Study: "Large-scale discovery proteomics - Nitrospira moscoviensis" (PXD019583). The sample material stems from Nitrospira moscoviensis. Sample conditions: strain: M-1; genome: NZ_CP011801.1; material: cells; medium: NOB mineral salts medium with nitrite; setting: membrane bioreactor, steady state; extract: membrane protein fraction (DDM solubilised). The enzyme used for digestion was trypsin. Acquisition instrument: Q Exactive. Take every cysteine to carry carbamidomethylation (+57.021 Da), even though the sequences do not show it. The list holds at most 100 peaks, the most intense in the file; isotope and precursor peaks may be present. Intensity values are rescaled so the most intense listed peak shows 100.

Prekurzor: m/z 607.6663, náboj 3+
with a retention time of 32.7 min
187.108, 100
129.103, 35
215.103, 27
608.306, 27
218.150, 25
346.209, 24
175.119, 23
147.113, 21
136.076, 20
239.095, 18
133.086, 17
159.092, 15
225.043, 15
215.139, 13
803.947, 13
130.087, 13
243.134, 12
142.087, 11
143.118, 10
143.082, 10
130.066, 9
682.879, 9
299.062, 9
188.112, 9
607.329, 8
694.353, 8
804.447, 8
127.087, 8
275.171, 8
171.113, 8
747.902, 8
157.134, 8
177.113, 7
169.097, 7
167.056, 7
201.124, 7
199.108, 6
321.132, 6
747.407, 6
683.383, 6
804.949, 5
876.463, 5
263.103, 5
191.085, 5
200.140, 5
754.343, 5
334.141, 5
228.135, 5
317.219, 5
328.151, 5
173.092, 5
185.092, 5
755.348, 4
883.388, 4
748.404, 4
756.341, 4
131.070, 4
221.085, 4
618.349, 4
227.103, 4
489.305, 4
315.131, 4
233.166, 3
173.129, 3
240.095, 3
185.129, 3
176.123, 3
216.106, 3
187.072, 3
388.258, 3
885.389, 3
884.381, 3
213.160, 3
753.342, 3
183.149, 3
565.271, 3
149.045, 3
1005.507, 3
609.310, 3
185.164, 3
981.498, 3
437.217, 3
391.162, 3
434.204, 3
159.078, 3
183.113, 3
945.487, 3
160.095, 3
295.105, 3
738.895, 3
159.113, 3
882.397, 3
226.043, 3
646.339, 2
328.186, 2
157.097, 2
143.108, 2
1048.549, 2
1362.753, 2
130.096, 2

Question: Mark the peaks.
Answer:
y1-H2O+: 129.103
y1-NH3+: 130.087
y1+: 147.113
y3++: 159.113
a2+: 187.108
a2+ M+1: 188.112
y2-H2O+: 200.140
y2-NH3+: 201.124
b2+: 215.103
b2+ M+1: 216.106
y2+: 218.150
y3+: 317.219
b3+: 328.186
y4+: 388.258
y5+: 489.305
y6+: 618.349
y12++: 682.879
y12++ M+1: 683.383
y13-NH3++: 738.895
y13++: 747.407
y13++ M+1: 747.902
y13++ M+2: 748.404
y14++: 803.947
y14++ M+1: 804.447
y14++ M+2: 804.949

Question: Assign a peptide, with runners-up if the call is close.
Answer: DVLESFRDKLETAVAK 0.99

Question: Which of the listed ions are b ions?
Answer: b2 and b3.

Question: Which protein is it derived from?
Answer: Putative Outer membrane chaperone Skp (Modular protein) (NITMOv2_3539, A0A0K2GG71), residues 181 to 196.